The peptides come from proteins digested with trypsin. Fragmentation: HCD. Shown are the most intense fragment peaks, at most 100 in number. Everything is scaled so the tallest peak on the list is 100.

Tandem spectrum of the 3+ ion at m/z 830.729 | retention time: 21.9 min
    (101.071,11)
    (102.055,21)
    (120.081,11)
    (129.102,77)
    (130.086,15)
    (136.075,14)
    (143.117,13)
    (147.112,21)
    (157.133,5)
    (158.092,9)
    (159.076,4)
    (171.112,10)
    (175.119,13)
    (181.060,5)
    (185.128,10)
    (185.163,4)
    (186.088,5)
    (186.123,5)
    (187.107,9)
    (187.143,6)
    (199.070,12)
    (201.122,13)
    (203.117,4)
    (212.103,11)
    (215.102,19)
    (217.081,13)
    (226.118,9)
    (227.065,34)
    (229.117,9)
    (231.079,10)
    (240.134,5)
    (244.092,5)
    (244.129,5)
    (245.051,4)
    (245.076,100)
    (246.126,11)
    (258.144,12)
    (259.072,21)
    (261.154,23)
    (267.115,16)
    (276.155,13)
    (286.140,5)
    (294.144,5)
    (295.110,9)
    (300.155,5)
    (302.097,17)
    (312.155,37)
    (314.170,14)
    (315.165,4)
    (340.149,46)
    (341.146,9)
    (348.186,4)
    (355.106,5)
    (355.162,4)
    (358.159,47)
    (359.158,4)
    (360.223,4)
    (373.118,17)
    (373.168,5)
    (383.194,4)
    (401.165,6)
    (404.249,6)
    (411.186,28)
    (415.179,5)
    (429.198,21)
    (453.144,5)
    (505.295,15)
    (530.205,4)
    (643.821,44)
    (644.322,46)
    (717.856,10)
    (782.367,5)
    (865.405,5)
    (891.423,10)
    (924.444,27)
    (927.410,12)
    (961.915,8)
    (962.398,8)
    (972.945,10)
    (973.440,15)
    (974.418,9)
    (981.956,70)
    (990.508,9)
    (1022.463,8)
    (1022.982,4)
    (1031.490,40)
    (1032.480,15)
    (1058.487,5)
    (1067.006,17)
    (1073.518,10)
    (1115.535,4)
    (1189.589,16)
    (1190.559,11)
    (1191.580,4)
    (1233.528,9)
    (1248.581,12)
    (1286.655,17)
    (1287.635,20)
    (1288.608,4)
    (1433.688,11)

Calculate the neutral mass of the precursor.
2489.165 Da, which is the difference m/z − 1.00728 multiplied by 3.

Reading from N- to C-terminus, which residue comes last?
The residue is lysine (K).

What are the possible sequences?
EDIAVN(deam)GEVEGKEEVEQETKEK
Posterior probability: 0.99

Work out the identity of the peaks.
147.112 (y1+) | 276.155 (y2+) | 404.249 (y3+) | 505.295 (y4+) | 990.508 (y8+) | 1248.581 (y10+) | 924.444 (y16++) | 981.956 (y17++) | 1031.490 (y18++) | 1067.006 (y19++) | 245.076 (b2+) | 358.159 (b3+) | 429.198 (b4+) | 129.102 (y1-H2O+) | 130.086 (y1-NH3+) | 258.144 (y2-H2O+) | 972.945 (y17-H2O++) | 973.440 (y17-NH3++) | 1022.982 (y18-NH3++) | 1058.487 (y19-NH3++) | 227.065 (b2-H2O+) | 340.149 (b3-H2O+) | 411.186 (b4-H2O+) | 102.055 (a1+) | 217.081 (a2+) | 143.117 (internal AV-CO) | 157.133 (internal IA-CO) | 171.112 (internal AV) | 185.128 (internal IA) | 186.123 (internal GK) | 187.107 (internal VN(deam)-CO) | 201.122 (internal DI-CO) | 215.102 (internal VN(deam)) | 229.117 (internal DI) | 286.140 (internal AVN(deam)) | 300.155 (internal DIA) | 302.097 (internal N(deam)GE) | 315.165 (internal EGK) | 401.165 (internal VN(deam)GE) | 415.179 (internal GEVE) | 101.071 (imm(Q))

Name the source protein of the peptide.
Neurofilament medium polypeptide (NEFM, P07197), residues 798 to 819.

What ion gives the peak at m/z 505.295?
The signal at m/z 505.295 corresponds to y4+, namely the last 4 residues (TKEK), charge 1+.

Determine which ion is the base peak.
That's b2+ at m/z 245.076, in other words the first 2 residues (ED), charge 1+.